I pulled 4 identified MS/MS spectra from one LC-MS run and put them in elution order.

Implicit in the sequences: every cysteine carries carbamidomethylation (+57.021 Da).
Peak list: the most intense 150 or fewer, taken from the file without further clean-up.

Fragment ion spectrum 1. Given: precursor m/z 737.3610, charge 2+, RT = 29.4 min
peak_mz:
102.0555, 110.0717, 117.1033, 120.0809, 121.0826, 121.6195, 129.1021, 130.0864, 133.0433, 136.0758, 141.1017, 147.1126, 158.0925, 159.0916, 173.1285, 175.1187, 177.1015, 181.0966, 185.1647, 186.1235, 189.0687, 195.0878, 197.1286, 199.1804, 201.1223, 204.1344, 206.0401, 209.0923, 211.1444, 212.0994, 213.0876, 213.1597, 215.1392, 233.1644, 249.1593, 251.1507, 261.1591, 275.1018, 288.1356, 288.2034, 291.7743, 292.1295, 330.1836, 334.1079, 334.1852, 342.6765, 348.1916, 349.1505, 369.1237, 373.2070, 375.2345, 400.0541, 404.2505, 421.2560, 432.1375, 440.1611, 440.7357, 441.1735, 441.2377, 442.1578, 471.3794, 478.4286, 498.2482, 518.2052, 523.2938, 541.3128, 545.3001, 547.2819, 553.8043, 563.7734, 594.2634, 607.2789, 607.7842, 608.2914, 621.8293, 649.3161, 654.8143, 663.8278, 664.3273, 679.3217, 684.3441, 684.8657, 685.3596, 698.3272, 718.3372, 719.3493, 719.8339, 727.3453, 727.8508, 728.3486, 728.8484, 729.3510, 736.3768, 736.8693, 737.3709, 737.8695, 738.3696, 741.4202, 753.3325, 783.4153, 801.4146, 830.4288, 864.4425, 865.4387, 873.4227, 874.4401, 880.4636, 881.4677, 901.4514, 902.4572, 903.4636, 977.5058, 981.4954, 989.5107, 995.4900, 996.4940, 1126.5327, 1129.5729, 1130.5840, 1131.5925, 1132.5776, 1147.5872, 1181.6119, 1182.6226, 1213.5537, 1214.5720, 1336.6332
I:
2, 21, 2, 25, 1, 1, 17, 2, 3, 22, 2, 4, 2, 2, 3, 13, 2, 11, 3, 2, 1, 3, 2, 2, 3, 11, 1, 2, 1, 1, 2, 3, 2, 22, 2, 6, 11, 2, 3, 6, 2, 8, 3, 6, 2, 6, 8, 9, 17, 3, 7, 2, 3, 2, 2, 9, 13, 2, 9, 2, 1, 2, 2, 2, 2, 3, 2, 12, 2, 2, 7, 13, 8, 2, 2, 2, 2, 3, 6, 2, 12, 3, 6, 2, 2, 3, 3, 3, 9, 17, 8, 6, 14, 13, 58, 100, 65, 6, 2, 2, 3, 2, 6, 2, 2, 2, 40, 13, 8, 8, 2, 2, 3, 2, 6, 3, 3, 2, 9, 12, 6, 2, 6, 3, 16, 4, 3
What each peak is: 110.07 = immonium H; 120.08 = immonium F; 121.08 = immonium F 13C; 158.09 = y1-NH3; 173.13 = int. LS-CO; 175.12 = y1; 195.09 = int. HG; 197.13 = int. PV; 201.12 = int. LS; 213.09 = int. DP; 233.16 = a2; 261.16 = b2; 330.18 = b3-H2O; 334.11 = int. SMD; 334.19 = int. PVH; 342.68 = y6^2; 348.19 = b3; 375.23 = y3; 440.74 = y8^2; 441.24 = y8^2 13C; 498.25 = y9^2; 547.28 = y5; 563.77 = y10^2; 594.26 = b5; 607.28 = y11^2; 607.78 = y11^2 13C; 608.29 = y11^2 13C2; 654.81 = y12-H2O^2; 663.83 = y12^2; 684.34 = y6; 728.35 = precursor-H2O^2; 728.85 = precursor-H2O^2 13C; 729.35 = precursor-H2O^2 13C2; 783.42 = y7; 880.46 = y8; 881.47 = y8 13C; 995.49 = y9; 996.49 = y9 13C; 1126.53 = y10; 1213.55 = y11
Sequence: FLSMDPVHGDISR - 99%
Share of listed intensity explained: 37%
Protein: Midasin (MDN1, Q9NU22)
Residues: 2289-2301
Observed mass: 1472.707 Da

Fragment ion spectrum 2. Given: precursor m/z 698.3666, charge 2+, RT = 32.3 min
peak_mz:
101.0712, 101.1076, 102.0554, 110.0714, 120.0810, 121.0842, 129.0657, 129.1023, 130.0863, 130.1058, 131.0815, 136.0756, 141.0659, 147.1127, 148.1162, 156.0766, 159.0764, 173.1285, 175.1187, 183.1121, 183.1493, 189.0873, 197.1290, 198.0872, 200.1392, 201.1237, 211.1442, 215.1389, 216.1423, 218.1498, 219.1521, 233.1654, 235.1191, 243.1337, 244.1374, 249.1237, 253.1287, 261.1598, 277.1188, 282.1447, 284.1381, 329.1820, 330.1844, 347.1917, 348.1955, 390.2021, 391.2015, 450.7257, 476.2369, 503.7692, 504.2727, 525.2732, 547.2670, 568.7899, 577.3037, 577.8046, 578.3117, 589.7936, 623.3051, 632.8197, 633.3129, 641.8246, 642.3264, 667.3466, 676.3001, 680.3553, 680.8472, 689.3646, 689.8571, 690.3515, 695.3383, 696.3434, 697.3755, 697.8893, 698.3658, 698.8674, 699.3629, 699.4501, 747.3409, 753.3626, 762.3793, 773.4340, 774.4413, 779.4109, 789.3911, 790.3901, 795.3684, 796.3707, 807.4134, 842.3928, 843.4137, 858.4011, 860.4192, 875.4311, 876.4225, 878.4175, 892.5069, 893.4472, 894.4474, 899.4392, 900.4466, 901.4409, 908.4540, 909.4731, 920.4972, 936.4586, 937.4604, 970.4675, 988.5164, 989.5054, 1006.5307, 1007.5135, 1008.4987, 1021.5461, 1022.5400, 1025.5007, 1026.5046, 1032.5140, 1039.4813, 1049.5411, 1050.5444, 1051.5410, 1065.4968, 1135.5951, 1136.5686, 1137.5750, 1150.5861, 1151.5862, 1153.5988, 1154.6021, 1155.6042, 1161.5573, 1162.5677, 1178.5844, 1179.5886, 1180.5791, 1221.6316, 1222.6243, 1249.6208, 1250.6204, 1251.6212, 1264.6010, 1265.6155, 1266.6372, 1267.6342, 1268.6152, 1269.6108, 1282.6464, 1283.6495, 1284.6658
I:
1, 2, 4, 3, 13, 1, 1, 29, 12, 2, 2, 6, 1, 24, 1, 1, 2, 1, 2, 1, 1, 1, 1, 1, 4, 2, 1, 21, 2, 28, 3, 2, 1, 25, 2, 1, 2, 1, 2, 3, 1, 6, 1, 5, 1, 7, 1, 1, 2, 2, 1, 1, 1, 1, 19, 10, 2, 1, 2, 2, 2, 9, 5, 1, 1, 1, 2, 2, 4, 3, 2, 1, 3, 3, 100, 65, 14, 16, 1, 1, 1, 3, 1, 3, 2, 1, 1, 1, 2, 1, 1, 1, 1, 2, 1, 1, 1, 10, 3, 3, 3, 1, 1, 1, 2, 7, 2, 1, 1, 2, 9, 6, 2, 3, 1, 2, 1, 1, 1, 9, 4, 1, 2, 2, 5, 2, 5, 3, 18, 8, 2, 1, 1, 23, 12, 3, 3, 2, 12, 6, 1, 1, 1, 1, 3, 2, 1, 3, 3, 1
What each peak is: 101.11 = immonium K; 102.06 = immonium E; 120.08 = immonium F; 121.08 = immonium F 13C; 129.10 = y1-H2O; 130.09 = y1-NH3; 130.11 = y1-H2O 13C; 147.11 = y1; 148.12 = y1 13C; 200.14 = y2-H2O; 201.12 = y2-NH3; 215.14 = a2; 216.14 = a2 13C; 218.15 = y2; 219.15 = y2 13C; 233.17 = int. FL-CO; 243.13 = b2; 244.14 = b2 13C; 249.12 = int. EF-CO; 261.16 = int. FL; 277.12 = int. EF; 329.18 = y3-H2O; 330.18 = y3-H2O 13C; 347.19 = y3; 348.20 = y3 13C; 390.20 = b3; 391.20 = b3 13C; 476.24 = y4; 503.77 = y8^2; 504.27 = y8^2 13C; 525.27 = b8^2; 568.79 = y9-NH3^2; 577.30 = y9^2; 577.80 = y9^2 13C; 578.31 = y9^2 13C2; 589.79 = b9^2; 623.31 = y5; 632.82 = y10-H2O^2; 633.31 = y10-NH3^2; 641.82 = y10^2; 642.33 = y10^2 13C; 689.36 = precursor-H2O^2; 689.86 = precursor-NH3^2; 698.37 = precursor^2; 698.87 = precursor^2 13C; 699.36 = precursor^2 13C2; 762.38 = y6-NH3; 773.43 = b6; 774.44 = b6 13C; 779.41 = y6; 875.43 = y7-H2O; 876.42 = y7-NH3; 892.51 = a7; 893.45 = y7; 894.45 = y7 13C; 920.50 = b7; 988.52 = y8-H2O; 989.51 = y8-NH3; 1006.53 = y8; 1021.55 = a8; 1032.51 = b8-NH3; 1049.54 = b8; 1050.54 = b8 13C; 1051.54 = b8 13C2; 1135.60 = y9-H2O; 1136.57 = y9-NH3; 1137.58 = y9-NH3 13C; 1150.59 = a9; 1151.59 = a9 13C; 1153.60 = y9; 1154.60 = y9 13C; 1155.60 = y9 13C2; 1161.56 = b9-NH3; 1162.57 = b9-NH3 13C; 1178.58 = b9; 1179.59 = b9 13C; 1221.63 = a10; 1222.62 = a10 13C; 1249.62 = b10; 1250.62 = b10 13C; 1251.62 = b10 13C2; 1265.62 = y10-NH3; 1282.65 = y10; 1283.65 = y10 13C
Sequence: LEFLNRFEEAK - 99%
Share of listed intensity explained: 84%
Protein: Stress-induced-phosphoprotein 1 (STIP1, P31948)
Residues: 82-92
Observed mass: 1394.719 Da

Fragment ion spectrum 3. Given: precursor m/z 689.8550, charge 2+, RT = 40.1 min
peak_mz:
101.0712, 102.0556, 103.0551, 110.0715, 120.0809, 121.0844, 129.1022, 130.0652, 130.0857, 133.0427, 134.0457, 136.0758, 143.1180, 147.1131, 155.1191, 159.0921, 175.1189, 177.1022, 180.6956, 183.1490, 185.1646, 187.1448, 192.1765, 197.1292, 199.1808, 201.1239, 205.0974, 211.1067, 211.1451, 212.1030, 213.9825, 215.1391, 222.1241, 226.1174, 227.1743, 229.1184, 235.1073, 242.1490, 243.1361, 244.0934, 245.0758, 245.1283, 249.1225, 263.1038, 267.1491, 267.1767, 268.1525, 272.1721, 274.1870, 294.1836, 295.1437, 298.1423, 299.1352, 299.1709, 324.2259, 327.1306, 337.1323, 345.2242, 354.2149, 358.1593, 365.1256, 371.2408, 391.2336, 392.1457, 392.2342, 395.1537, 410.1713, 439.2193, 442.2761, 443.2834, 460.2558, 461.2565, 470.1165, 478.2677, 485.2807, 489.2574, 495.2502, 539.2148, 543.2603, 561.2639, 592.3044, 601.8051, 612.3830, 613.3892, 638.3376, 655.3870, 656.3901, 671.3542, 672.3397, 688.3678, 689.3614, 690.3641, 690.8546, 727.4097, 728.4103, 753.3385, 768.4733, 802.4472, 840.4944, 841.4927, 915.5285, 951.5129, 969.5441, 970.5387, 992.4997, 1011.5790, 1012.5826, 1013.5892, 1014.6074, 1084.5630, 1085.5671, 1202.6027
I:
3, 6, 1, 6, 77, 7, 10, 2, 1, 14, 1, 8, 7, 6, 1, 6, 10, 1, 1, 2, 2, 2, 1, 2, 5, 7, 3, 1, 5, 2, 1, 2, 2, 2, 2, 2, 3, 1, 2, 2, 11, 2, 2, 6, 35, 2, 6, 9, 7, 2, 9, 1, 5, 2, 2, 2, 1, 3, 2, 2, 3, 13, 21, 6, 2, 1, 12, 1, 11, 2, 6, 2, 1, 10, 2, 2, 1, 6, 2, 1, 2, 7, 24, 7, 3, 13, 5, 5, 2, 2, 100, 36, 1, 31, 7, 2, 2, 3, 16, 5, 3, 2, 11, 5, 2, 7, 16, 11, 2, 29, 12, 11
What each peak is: 102.06 = immonium E; 120.08 = immonium F; 121.08 = immonium F 13C; 175.12 = y1; 197.13 = int. PV; 201.12 = int. ID-CO; 215.14 = int. EI-CO; 229.12 = int. ID; 235.11 = int. FD-CO; 242.15 = int. GLA; 243.14 = int. EI; 245.08 = int. DE; 263.10 = int. FD; 267.15 = a2; 268.15 = a2 13C; 274.19 = y2; 295.14 = b2; 354.21 = y3-NH3; 358.16 = int. DEI; 371.24 = y3; 392.15 = int. FDE; 410.17 = b3; 442.28 = y4; 443.28 = y4 13C; 539.21 = b4; 612.38 = y6; 613.39 = y6 13C; 727.41 = y7; 728.41 = y7 13C; 840.49 = y8; 841.49 = y8 13C; 969.54 = y9; 1084.56 = y10; 1085.57 = y10 13C
Sequence: FFDEIDGLAPVR - 99%
Share of listed intensity explained: 47%
Observed mass: 1377.695 Da

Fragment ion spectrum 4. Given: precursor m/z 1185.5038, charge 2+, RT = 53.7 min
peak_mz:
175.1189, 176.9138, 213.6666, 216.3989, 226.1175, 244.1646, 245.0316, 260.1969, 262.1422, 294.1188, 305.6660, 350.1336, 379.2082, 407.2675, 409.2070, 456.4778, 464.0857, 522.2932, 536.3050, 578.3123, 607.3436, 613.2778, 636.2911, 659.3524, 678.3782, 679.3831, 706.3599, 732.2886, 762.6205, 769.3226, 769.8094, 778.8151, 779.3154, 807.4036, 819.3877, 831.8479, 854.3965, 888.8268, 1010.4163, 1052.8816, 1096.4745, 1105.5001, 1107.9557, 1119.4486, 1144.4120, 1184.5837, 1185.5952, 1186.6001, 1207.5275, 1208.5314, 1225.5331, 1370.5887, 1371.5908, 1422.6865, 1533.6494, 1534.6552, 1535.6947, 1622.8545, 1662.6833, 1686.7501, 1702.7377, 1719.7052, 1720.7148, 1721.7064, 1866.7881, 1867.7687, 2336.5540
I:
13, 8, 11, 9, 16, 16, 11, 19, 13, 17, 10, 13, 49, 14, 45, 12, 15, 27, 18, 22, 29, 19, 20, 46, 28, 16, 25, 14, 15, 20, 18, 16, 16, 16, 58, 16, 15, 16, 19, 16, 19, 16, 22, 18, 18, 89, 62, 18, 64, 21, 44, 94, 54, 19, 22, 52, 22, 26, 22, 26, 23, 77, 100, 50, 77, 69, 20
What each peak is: 262.14 = y2; 350.13 = int. GEY; 409.21 = y3; 522.29 = y4; 659.35 = y5; 819.39 = y6; 831.85 = y12^2; 1207.53 = y9; 1208.53 = y9 13C; 1370.59 = y10; 1371.59 = y10 13C; 1533.65 = y11; 1662.68 = y12; 1719.71 = y13; 1720.71 = y13 13C; 1721.71 = y13 13C2; 1866.79 = y14
Sequence: (ac)-CSTLFGEYYCDICHLFDK - 90%
Share of listed intensity explained: 41%
Protein: RING finger and CHY zinc finger domain-containing protein 1 (RCHY1, Q96PM5)
Residues: 78-95
Observed mass: 2368.993 Da

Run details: This one is from Homo sapiens. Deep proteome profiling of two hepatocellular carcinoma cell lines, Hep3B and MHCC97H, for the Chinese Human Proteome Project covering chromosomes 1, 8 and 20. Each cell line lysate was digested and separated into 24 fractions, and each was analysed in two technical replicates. Experimental condition: run type: fraction series; strain: Hep3B; material: cells; health: hepatocellular carcinoma; method: Q Exactive, data-dependent LC-MS/MS; fraction: fraction 9. Fragmentation mode: HCD.